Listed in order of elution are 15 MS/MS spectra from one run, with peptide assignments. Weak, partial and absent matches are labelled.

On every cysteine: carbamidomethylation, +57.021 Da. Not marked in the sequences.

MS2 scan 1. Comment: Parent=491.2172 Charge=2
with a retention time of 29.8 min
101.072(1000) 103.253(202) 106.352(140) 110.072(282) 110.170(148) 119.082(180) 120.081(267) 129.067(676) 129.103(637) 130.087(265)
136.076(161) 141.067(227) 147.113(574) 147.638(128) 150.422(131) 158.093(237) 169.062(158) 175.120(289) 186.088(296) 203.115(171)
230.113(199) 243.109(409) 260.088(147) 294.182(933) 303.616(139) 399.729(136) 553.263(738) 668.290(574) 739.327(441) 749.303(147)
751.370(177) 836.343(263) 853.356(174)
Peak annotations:
147.113 → y1 +K
294.182 → y2 +F
553.263 → y5 +GSD
668.290 → y6 +D
739.327 → y7 +A
129.067 → b2 +GA
243.109 → b3 +N
129.103 → y1-H2O
130.087 → y1-NH3
836.343 → y8-NH3
101.072 → a2
158.093 → internal AN-CO
186.088 → internal AN
260.088 → internal DGS
120.081 → Imm-F
Potential peptides:
  GANADGSDFK 0.99
Theoretical neutral mass: 980.4199 Da
Neutral mass: 980.420 Da

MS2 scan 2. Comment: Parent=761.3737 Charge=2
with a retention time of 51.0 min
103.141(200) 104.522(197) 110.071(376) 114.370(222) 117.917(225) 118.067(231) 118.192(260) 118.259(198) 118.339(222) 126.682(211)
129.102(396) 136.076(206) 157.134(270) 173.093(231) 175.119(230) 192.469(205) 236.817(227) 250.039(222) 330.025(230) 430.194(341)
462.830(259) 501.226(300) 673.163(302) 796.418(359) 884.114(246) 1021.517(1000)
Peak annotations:
175.119 → y1 +R
796.418 → y8
1021.517 → y11 +PAG
173.093 → b2 +TA
430.194 → b5 +EGA
501.226 → b6 +A
Potential peptides:
  TAEGAAPAGPAPQGNGR 0.90
Theoretical neutral mass: 1520.7332 Da
Neutral mass: 1520.733 Da

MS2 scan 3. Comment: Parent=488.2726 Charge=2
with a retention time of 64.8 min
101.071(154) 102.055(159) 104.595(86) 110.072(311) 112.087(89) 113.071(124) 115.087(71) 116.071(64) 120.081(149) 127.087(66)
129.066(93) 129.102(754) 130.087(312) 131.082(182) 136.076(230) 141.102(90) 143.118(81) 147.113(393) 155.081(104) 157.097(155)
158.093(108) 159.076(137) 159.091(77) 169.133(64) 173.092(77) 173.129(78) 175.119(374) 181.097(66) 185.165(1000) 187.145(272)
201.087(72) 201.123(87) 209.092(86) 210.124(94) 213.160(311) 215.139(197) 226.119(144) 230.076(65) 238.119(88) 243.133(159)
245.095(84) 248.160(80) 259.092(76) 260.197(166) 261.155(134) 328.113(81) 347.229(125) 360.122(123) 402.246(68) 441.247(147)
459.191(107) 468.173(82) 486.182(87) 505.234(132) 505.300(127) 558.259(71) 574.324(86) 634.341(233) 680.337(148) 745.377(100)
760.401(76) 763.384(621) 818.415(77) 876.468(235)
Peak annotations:
147.113 → y1 +K
260.197 → y2 +I
347.229 → y3 +S
505.300 → y5 +SA
634.341 → y6 +E
763.384 → y7 +E
876.468 → y8 +L
213.160 → b2 +VL
129.102 → y1-H2O
130.087 → y1-NH3
201.123 → y4-NH3^2
745.377 → y7-H2O
185.165 → a2
102.055 → Imm-E
Potential peptides:
  VLEESASIK 0.99
Theoretical neutral mass: 974.5284 Da
Neutral mass: 974.531 Da

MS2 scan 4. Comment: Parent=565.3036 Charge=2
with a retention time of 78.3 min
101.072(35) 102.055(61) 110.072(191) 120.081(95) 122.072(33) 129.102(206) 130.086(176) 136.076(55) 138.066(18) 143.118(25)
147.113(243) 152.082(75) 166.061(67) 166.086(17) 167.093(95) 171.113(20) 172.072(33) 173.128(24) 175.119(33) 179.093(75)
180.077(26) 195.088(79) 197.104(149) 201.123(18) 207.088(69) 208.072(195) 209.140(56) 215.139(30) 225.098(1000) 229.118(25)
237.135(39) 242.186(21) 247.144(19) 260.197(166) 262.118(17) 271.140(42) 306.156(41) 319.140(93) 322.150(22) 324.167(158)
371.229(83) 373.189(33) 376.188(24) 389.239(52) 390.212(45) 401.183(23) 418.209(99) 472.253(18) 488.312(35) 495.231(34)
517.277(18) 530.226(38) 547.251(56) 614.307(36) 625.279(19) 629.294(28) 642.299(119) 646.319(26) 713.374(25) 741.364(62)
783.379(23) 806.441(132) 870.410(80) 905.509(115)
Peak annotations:
147.113 → y1 +K
260.197 → y2 +I
389.239 → y3 +E
488.312 → y4 +V
806.441 → y7 +GNF
905.509 → y8 +V
225.098 → b2 +SH
324.167 → b3 +V
495.231 → b5 +GN
642.299 → b6 +F
741.364 → b7 +V
870.410 → b8 +E
129.102 → y1-H2O
130.086 → y1-NH3
242.186 → y2-H2O
371.229 → y3-H2O
207.088 → b2-H2O
306.156 → b3-H2O
625.279 → b6-NH3
197.104 → a2
614.307 → a6
713.374 → a7
172.072 → internal GN
201.123 → internal VE-CO
209.140 → internal HV-CO
229.118 → internal VE
237.135 → internal HV
247.144 → internal FV
262.118 → internal NF
271.140 → internal VGN
319.140 → internal GNF
376.188 → internal FVE
418.209 → internal VGNF
102.055 → Imm-E
110.072 → Imm-H
120.081 → Imm-F
Potential peptides:
  SHVGNFVEIK 0.99
Theoretical neutral mass: 1128.5928 Da
Neutral mass: 1128.593 Da

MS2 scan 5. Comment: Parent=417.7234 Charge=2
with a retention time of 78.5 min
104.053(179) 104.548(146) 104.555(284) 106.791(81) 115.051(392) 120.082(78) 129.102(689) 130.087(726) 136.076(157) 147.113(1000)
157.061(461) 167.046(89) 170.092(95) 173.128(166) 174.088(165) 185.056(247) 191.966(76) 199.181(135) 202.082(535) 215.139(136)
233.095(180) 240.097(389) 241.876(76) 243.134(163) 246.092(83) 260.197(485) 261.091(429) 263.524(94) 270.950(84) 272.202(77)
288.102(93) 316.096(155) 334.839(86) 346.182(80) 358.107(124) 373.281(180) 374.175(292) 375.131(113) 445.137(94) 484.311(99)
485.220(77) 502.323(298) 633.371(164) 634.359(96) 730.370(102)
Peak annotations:
147.113 → y1 +K
260.197 → y2 +L
373.281 → y3 +L
502.323 → y4 +E
202.082 → b2 +SN
129.102 → y1-H2O
130.087 → y1-NH3
484.311 → y4-H2O
185.056 → b2-NH3
316.096 → b3-NH3
445.137 → b4-NH3
174.088 → a2
215.139 → internal EL-CO
233.095 → internal ME-CO
243.134 → internal EL
246.092 → internal NM
261.091 → internal ME
374.175 → internal MEL
375.131 → internal NME
104.053 → Imm-M
Potential peptides:
  SNMELLK 0.99
Theoretical neutral mass: 833.4317 Da
Neutral mass: 833.432 Da

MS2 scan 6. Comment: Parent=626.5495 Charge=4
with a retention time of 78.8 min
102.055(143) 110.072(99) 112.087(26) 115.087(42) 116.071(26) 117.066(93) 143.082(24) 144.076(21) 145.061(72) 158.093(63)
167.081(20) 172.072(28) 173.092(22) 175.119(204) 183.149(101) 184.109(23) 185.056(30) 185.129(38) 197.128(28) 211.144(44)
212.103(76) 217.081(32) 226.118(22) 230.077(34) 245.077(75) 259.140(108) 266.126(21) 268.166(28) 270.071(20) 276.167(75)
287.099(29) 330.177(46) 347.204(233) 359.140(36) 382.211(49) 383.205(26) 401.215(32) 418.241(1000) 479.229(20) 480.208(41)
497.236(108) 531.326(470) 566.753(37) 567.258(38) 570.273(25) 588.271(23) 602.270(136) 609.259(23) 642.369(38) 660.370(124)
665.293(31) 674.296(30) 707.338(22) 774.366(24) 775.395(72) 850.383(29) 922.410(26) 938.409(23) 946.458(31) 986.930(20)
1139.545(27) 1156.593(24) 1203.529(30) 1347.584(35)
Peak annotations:
175.119 → y1 +R
276.167 → y2 +T
347.204 → y3 +A
418.241 → y4 +A
531.326 → y5 +I
660.370 → y6 +E
775.395 → y7 +D
946.458 → y9 +GN
1156.593 → y11 +PL
145.061 → b2 +GS
1347.584 → b14
674.296 → b14^2
922.410 → b19^2
986.930 → b20^2 +E
158.093 → y1-NH3
259.140 → y2-NH3
330.177 → y3-NH3
401.215 → y4-NH3
665.293 → b14-H2O^2
117.066 → a2
115.087 → internal AA-CO
143.082 → internal AA
144.076 → internal GN-CO
172.072 → internal GN
173.092 → internal AT
183.149 → internal PL-CO
184.109 → internal PN-CO
185.129 → internal IA
211.144 → internal PL
212.103 → internal PN
217.081 → internal DE-CO
226.118 → internal GAP
230.077 → internal ND
245.077 → internal DE
266.126 → internal HGA
268.166 → internal PLG
287.099 → internal GND
359.140 → internal PNM(+15.99)
382.211 → internal PLGN
497.236 → internal PLGND
102.055 → Imm-E
110.072 → Imm-H
112.087 → Imm-R-NH3
Potential peptides:
  GSPNM(+15.99)AGTHNVHGAPLGNDEIAATR 0.90
Theoretical neutral mass: 2502.1670 Da
Neutral mass: 2502.169 Da

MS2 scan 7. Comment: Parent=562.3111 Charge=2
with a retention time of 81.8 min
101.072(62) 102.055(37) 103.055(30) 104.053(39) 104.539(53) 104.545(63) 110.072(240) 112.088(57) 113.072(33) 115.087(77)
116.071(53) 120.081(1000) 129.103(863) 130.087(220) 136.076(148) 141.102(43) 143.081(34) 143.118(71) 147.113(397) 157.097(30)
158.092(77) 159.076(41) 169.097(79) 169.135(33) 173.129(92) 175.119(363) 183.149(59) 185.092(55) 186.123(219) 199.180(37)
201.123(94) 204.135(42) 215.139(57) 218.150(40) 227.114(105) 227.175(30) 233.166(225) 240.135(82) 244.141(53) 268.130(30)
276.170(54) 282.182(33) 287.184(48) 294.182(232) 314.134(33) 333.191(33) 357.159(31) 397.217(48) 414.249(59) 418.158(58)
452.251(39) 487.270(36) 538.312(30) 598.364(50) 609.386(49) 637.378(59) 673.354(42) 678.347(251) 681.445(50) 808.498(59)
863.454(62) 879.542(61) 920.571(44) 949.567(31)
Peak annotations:
147.113 → y1 +K
218.150 → y2 +A
452.251 → y4 +SF
678.347 → y6 +PE
129.103 → y1-H2O
130.087 → y1-NH3
201.123 → y2-NH3
233.166 → a2
314.134 → internal PES
333.191 → internal FGK
102.055 → Imm-E
120.081 → Imm-F
Potential peptides:
  LFGKPESFAK 0.98
Theoretical neutral mass: 1122.6073 Da
Neutral mass: 1122.608 Da

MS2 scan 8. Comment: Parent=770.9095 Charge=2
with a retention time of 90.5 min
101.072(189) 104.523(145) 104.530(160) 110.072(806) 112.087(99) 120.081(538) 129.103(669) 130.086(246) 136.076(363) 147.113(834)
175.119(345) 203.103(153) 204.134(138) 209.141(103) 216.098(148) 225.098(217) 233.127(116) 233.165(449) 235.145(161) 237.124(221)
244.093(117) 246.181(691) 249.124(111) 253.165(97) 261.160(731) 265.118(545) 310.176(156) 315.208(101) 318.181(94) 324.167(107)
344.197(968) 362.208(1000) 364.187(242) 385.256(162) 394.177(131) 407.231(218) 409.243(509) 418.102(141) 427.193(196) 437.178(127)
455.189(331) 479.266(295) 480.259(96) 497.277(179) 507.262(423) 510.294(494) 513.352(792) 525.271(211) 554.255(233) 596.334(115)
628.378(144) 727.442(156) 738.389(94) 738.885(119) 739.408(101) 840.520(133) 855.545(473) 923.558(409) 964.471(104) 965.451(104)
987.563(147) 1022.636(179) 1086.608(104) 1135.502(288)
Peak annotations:
147.113 → y1 +K
513.352 → y4 +LRP
628.378 → y5 +D
727.442 → y6 +V
840.520 → y7 +L
987.563 → y8 +M(+15.99)
455.189 → b4
554.255 → b5 +V
129.103 → y1-H2O
130.086 → y1-NH3
1022.636 → y9-CH4SO
437.178 → b4-H2O
964.471 → b9-CH4SO
203.103 → a2
427.193 → a4
324.167 → internal SHV
110.072 → Imm-H
112.087 → Imm-R-NH3
Potential peptides:
  TESHVM(+15.99)LVDLRPK 0.99
Theoretical neutral mass: 1539.8079 Da
Neutral mass: 1539.804 Da

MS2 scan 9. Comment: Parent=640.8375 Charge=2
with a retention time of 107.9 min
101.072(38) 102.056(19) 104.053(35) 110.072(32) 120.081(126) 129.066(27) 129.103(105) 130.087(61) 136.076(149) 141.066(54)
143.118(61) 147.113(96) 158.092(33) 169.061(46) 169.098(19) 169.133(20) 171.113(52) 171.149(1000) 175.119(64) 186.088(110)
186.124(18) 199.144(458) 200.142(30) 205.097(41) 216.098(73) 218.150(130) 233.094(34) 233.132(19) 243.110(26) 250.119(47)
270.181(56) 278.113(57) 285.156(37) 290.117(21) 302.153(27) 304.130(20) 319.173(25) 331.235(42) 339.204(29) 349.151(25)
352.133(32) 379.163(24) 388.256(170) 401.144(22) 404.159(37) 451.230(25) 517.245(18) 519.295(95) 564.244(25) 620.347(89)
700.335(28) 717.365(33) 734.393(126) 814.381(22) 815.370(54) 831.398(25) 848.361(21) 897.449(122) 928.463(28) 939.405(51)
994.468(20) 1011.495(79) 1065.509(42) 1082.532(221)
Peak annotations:
147.113 → y1 +K
218.150 → y2 +A
331.235 → y3 +L
388.256 → y4 +G
519.295 → y5 +M
620.347 → y6 +T
734.393 → y7 +N
897.449 → y8 +Y
1011.495 → y9 +N
1082.532 → y10 +A
199.144 → b2 +VV
270.181 → b3 +A
129.103 → y1-H2O
130.087 → y1-NH3
200.142 → y2-H2O
717.365 → y7-NH3
994.468 → y9-NH3
1065.509 → y10-NH3
171.149 → a2
143.118 → internal VA-CO
158.092 → internal AN-CO
171.113 → internal VA
186.088 → internal AN
216.098 → internal NT
233.094 → internal TM
250.119 → internal NY-CO
278.113 → internal NY
285.156 → internal VAN
290.117 → internal TMG
302.153 → internal MGL
349.151 → internal ANY
379.163 → internal YNT
404.159 → internal NTMG
104.053 → Imm-M
136.076 → Imm-Y
Potential peptides:
  VVANYNTMGLAK 0.99
Theoretical neutral mass: 1279.6595 Da
Neutral mass: 1279.660 Da

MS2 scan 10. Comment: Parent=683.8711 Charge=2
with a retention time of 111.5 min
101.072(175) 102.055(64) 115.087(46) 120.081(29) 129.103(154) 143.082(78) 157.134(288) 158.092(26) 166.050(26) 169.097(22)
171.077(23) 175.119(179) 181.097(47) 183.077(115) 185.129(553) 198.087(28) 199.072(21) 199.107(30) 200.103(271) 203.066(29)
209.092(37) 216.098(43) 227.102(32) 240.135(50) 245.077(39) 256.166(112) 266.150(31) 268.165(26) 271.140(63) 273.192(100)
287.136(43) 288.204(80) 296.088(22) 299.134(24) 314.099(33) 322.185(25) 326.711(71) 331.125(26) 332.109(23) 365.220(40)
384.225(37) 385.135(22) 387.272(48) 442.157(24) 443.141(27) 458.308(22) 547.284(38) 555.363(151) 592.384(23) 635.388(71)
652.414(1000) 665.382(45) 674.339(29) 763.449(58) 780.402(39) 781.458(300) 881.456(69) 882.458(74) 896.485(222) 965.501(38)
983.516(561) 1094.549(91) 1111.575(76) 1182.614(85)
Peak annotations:
175.119 → y1 +R
288.204 → y2 +L
387.272 → y3 +V
458.308 → y4 +A
555.363 → y5 +P
652.414 → y6 +P
326.711 → y6^2
781.458 → y7 +E
896.485 → y8 +D
983.516 → y9 +S
1111.575 → y10 +Q
1182.614 → y11 +A
185.129 → b2 +LA
256.166 → b3 +A
384.225 → b4 +Q
158.092 → y1-NH3
635.388 → y6-NH3
763.449 → y7-H2O
965.501 → y9-H2O
1094.549 → y10-NH3
547.284 → y10-H2O^2
157.134 → a2
115.087 → internal AA-CO
143.082 → internal AA
169.097 → internal PA
198.087 → internal QS-H2O
199.107 → internal EP-CO
200.103 → internal AQ
203.066 → internal SD
209.092 → internal EP-H2O
216.098 → internal QS
227.102 → internal EP
245.077 → internal DE
266.150 → internal PPA
268.165 → internal PAV
271.140 → internal AAQ
287.136 → internal AQS
314.099 → internal SDE-H2O
331.125 → internal QSD
332.109 → internal SDE
365.220 → internal PPAV
101.072 → Imm-Q
102.055 → Imm-E
Potential peptides:
  LAAQSDEPPAVLR 0.99
Theoretical neutral mass: 1365.7252 Da
Neutral mass: 1365.728 Da

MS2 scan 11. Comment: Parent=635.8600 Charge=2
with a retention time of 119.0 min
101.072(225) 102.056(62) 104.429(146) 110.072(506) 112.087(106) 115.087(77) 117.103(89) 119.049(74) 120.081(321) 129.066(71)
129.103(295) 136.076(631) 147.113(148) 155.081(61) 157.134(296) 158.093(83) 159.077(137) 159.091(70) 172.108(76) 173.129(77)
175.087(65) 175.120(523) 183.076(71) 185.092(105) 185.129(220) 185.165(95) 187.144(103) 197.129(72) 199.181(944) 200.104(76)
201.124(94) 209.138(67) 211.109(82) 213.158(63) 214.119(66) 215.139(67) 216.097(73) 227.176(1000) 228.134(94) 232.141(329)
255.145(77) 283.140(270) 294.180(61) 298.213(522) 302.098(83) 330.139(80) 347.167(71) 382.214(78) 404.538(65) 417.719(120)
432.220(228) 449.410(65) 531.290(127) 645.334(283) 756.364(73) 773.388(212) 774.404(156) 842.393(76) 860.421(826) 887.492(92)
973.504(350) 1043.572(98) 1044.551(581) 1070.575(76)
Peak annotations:
175.120 → y1 +R
432.220 → y4 +GAE
531.290 → y5 +V
645.334 → y6 +N
773.388 → y7 +Q
860.421 → y8 +S
973.504 → y9 +L
1044.551 → y10 +A
227.176 → b2 +LL
298.213 → b3 +A
158.093 → y1-NH3
756.364 → y7-NH3
199.181 → a2
129.066 → internal GA
157.134 → internal LA-CO
173.129 → internal LS-CO
185.129 → internal LA
201.124 → internal LS
214.119 → internal NV
216.097 → internal SQ
228.134 → internal VGA
330.139 → internal SQN
101.072 → Imm-Q
102.056 → Imm-E
112.087 → Imm-R-NH3
Potential peptides:
  LLALSQNVGAER 0.99
Theoretical neutral mass: 1269.7041 Da
Neutral mass: 1269.705 Da

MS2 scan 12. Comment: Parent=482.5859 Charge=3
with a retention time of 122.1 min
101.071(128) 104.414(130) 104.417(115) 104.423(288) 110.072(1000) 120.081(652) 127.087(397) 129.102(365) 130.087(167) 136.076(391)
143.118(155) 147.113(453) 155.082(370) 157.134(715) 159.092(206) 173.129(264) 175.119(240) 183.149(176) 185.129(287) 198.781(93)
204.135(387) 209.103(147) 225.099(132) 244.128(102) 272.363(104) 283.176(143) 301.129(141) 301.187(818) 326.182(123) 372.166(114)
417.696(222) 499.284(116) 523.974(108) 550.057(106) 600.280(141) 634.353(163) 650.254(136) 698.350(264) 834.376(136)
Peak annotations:
147.113 → y1 +K
204.135 → y2 +G
301.187 → y3 +P
499.284 → y5 +PT
185.129 → b2 +LA
129.102 → y1-H2O
130.087 → y1-NH3
283.176 → y3-H2O
157.134 → a2
127.087 → internal PG-CO
155.082 → internal PG
209.103 → internal HA
301.129 → internal YH
372.166 → internal YHA
110.072 → Imm-H
136.076 → Imm-Y
Potential peptides:
  LALDYHAYPTPGK 0.90
Theoretical neutral mass: 1444.7351 Da
Neutral mass: 1444.736 Da

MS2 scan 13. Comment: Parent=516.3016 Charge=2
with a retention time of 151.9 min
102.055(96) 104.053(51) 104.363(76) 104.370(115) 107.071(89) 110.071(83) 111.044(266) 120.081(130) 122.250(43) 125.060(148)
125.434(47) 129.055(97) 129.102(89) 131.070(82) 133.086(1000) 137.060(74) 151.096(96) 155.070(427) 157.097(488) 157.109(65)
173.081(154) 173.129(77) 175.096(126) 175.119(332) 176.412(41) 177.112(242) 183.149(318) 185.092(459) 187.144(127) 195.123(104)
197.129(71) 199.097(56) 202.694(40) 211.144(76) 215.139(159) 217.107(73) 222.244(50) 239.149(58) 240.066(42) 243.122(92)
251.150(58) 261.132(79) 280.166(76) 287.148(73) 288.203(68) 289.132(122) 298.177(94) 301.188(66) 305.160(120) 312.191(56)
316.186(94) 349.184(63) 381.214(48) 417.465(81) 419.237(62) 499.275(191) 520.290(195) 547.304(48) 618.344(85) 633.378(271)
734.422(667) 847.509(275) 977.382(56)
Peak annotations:
175.119 → y1 +R
419.237 → y3 +IM
520.290 → y4 +T
633.378 → y5 +L
734.422 → y6 +T
847.509 → y7 +I
185.092 → b2 +SP
298.177 → b3 +I
157.109 → y1-H2O
289.132 → y2-NH3
280.166 → b3-H2O
381.214 → b4-H2O
157.097 → a2
312.191 → internal PIT
316.186 → internal TLT
104.053 → Imm-M
Potential peptides:
  SPITLTIMR 0.99
Theoretical neutral mass: 1030.5845 Da
Neutral mass: 1030.589 Da

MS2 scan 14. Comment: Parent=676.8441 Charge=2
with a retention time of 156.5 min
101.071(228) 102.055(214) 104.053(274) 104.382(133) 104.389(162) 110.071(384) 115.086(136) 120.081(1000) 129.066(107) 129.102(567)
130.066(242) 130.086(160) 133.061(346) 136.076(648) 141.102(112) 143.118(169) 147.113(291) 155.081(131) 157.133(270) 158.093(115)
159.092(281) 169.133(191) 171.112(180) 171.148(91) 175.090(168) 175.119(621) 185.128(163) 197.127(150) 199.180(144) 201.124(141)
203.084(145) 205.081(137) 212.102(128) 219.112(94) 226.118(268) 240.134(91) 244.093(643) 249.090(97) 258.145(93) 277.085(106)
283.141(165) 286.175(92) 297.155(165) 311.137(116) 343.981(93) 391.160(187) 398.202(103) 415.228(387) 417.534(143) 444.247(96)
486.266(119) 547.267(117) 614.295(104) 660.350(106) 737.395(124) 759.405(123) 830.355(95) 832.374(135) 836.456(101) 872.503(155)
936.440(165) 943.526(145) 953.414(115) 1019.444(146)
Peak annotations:
147.113 → y1 +K
415.228 → y4 +PNG
486.266 → y5 +A
244.093 → b2 +DQ
391.160 → b3 +F
129.102 → y1-H2O
130.086 → y1-NH3
398.202 → y4-NH3
283.141 → internal APN
286.175 → internal LTA
101.071 → Imm-Q
120.081 → Imm-F
136.076 → Imm-Y
Potential peptides:
  DQFYVLTAPNGK 0.90
Theoretical neutral mass: 1351.6772 Da
Neutral mass: 1351.674 Da

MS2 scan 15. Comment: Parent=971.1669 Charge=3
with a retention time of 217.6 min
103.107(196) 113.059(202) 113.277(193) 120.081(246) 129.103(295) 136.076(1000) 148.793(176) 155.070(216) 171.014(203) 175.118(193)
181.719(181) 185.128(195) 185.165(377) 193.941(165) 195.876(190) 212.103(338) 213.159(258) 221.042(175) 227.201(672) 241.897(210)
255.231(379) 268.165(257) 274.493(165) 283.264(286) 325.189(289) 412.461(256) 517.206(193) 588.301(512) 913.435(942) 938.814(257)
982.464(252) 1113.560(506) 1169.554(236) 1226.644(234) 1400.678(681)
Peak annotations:
588.301 → y5
913.435 → y8 +PNN
1400.678 → y13
213.159 → b2 +LV
1113.560 → b9
1226.644 → b10 +L
129.103 → y1-H2O
185.165 → a2
185.128 → internal AL
212.103 → internal PN
268.165 → internal IPG
325.189 → internal IPGG
136.076 → Imm-Y
Potential peptides:
  LVDKYPYYALATIPGGLYPNNPQDTK 0.60
Neutral mass: 2910.479 Da

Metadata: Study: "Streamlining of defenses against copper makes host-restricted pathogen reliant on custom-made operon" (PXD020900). The biological material was derived from Bordetella bronchiseptica. Cleavage enzyme: trypsin. Note that the instrument was Q Exactive.